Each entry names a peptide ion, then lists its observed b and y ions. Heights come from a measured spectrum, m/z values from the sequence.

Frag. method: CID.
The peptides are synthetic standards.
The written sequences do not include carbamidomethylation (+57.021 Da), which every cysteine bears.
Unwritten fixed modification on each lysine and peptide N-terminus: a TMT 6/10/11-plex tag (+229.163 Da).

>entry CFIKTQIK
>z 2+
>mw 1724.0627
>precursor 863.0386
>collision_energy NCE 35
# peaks
359.737[20] (y4^2)
376.276[879] (y1)
390.201[370] (b1)
489.360[460] (y2)
504.309[60] (b4^2)
537.269[410] (b2)
538.366[320] (y5^2)
554.833[30] (b5^2)
594.908[100] (y6^2)
617.418[380] (y3)
618.862[460] (b6^2)
650.353[320] (b3)
668.442[450] (y7^2)
675.404[320] (b7^2)
718.466[829] (y4)
1007.611[559] (b4)
1075.724[599] (y5)
1108.659[180] (b5)
1188.808[310] (y6)
1236.718[579] (b6)
1335.876[300] (y7)
1349.802[999] (b7)
END

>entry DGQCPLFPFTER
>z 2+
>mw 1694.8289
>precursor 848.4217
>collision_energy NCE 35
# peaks
304.162[20] (y2)
345.197[300] (b1)
402.219[110] (b2)
405.209[40] (y3)
503.771[10] (y8^2)
530.277[280] (b3)
552.278[30] (y4)
583.787[10] (y9^2)
647.816[20] (y10^2)
649.330[749] (y5)
690.308[470] (b4)
787.361[70] (b5)
796.399[300] (y6)
900.445[470] (b6)
909.483[60] (y7)
1006.536[769] (y8)
1047.513[999] (b7)
1144.566[20] (b8)
1166.566[310] (y9)
1291.634[80] (b9)
1294.625[50] (y10)
1351.646[460] (y11)
1392.682[20] (b10)
1521.724[160] (b11)
END

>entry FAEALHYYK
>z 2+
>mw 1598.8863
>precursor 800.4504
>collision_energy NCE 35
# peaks
376.276[371] (y1)
377.239[314] (b1)
420.234[86] (y4^2)
448.276[143] (b2)
449.753[29] (b6^2)
476.776[29] (y5^2)
531.284[57] (b7^2)
539.339[542] (y2)
577.318[542] (b3)
612.335[86] (y8^2)
648.355[714] (b4)
702.402[657] (y3)
761.440[999] (b5)
839.461[856] (y4)
898.498[514] (b6)
952.545[371] (y5)
1023.582[371] (y6)
1061.562[285] (b7)
1152.625[171] (y7)
1223.662[228] (y8)
1224.625[257] (b8)
END

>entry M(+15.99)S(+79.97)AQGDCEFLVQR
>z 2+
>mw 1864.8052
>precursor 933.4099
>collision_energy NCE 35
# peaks
303.178[60] (y2)
377.206[70] (b1)
396.224[10] (y6^2)
402.246[80] (y3)
515.330[110] (y4)
544.204[70] (b2)
615.241[20] (b3)
661.812[20] (y11^2)
662.398[260] (y5)
743.300[180] (b4)
745.311[370] (y12^2)
791.441[70] (y6)
800.321[90] (b5)
915.348[689] (b6)
951.472[999] (y7)
1066.499[120] (y8)
1075.379[10] (b7)
1123.520[350] (y9)
1204.421[90] (b8)
1251.579[150] (y10)
1322.616[430] (y11)
1351.490[80] (b9)
1464.574[90] (b10)
1489.614[90] (y12)
1563.642[110] (b11)
1691.701[120] (b12)
END

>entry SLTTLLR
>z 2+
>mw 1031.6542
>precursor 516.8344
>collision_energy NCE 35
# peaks
175.119[310] (y1)
288.203[30] (y2)
317.202[100] (b1)
401.287[50] (y3)
430.286[100] (b2)
502.335[120] (y4)
531.334[90] (b3)
603.382[140] (y5)
632.382[400] (b4)
716.466[140] (y6)
745.466[999] (b5)
858.550[679] (b6)
END

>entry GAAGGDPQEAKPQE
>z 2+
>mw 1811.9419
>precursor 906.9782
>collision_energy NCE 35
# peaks
358.229[40] (b2)
373.172[30] (y3)
429.266[100] (b3)
486.287[30] (b4)
529.788[30] (y7^2)
543.309[60] (b5)
635.827[20] (y9^2)
658.336[999] (b6)
664.338[20] (y10^2)
692.849[40] (y11^2)
720.896[679] (b11^2)
728.367[70] (y12^2)
730.430[110] (y4)
755.389[60] (b7)
763.886[60] (y13^2)
769.422[110] (b12^2)
801.467[190] (y5)
833.452[480] (b13^2)
883.447[120] (b8)
930.509[50] (y6)
1012.490[80] (b9)
1083.527[80] (b10)
1155.621[829] (y8)
1270.648[10] (y9)
1327.669[10] (y10)
1384.691[30] (y11)
1440.785[70] (b11)
1455.728[20] (y12)
END

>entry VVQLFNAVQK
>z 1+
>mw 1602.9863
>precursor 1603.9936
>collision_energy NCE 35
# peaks
504.334[289] (y2)
556.366[511] (b3)
603.403[311] (y3)
669.450[533] (b4)
674.440[289] (y4)
788.483[466] (y5)
816.518[444] (b5)
930.561[777] (b6)
935.551[311] (y6)
1001.598[999] (b7)
1048.635[222] (y7)
1100.667[777] (b8)
1176.694[222] (y8)
1228.725[466] (b9)
1275.762[244] (y9)
END